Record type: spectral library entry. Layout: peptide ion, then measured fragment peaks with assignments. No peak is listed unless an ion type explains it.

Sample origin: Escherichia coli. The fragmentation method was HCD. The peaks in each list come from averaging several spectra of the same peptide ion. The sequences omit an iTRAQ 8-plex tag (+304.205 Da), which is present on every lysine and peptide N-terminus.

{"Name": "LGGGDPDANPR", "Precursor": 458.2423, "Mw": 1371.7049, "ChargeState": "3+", "mz_array": [158.093,172.072,175.120,230.079,255.146,272.173,287.100,305.211,335.171,369.190,386.216,390.303,418.297,475.319,532.338,572.282,589.364,669.336,704.389], "intensity_array": [24,30,77,17,67,43,26,58,43,11,14,14,69,30,12,100,17,75,34], "ion": ["y1-NH3","internal GGG","y1","internal GGD","y2-NH3","y2","internal GGGD","intact tag","y6 2+","y3-NH3","y3","a1","b1","b2","b3","y5","b4","y6","b5"]}
Assignment confidence: 0.99

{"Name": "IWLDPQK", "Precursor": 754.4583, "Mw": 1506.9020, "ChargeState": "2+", "mz_array": [101.072,159.093,305.211,390.301,418.296,451.318,562.358,576.383,579.381,604.377,676.431,717.463,791.456,832.490,904.540,1090.625], "intensity_array": [5,7,39,17,81,36,4,7,4,18,100,11,9,44,5,12], "ion": ["imm(Q)","imm(W)","intact tag","a1","b1","y1","y2-NH3","a2","y2","b2","y3","b3","y4","b4","y5","y6"]}
Assignment confidence: 0.99

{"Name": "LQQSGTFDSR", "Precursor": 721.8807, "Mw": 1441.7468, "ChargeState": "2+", "mz_array": [101.071,158.093,175.119,245.124,262.151,305.209,360.153,390.300,418.294,546.355,674.415,682.316,713.369,769.346,880.383,897.403,1007.456,1008.441,1025.467,1181.606], "intensity_array": [3,8,18,7,100,14,2,6,26,9,4,4,4,6,3,7,2,5,14,8], "ion": ["imm(Q)","y1-NH3","y1","y2-NH3","y2","intact tag","y3-NH3","a1","b1","b2","b3","y6","prec-NH3 2+","y7","y8-NH3","y8","y9-H2O","y9-NH3","y9","b8"]}
Assignment confidence: 0.99

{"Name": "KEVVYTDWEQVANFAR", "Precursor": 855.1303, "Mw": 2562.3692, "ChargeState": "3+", "mz_array": [101.072,102.056,136.077,159.093,175.120,305.211,369.260,433.782,483.317,532.852,578.310,614.390,722.420,805.435,934.485,1120.559,1499.725], "intensity_array": [53,31,80,43,51,52,32,100,81,54,27,23,44,36,24,35,26], "ion": ["imm(Q)","imm(E)","imm(Y)","imm(W)","y1","intact tag","b1 2+","b2 2+","b3 2+","b4 2+","y5","b5 2+","b7 2+","y7","y8","y9","y12"]}
Assignment confidence: 0.99